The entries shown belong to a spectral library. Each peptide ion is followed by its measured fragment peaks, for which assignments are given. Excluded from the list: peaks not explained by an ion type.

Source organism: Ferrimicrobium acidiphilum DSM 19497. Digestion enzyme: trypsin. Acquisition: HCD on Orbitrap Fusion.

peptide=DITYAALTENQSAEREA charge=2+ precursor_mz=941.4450
312.156 ... 11 b3-H2O
375.200 ... 13 y3
475.221 ... 24 b4-H2O
493.226 ... 10 b4
504.241 ... 12 y4
564.267 ... 19 b5
635.305 ... 29 b6
662.312 ... 16 y6
904.415 ... 32 y8
1033.457 ... 56 y9
1134.503 ... 100 y10
1247.590 ... 60 y11
1318.624 ... 79 y12
1389.668 ... 41 y13
1552.739 ... 12 y14
Match confidence: 0.99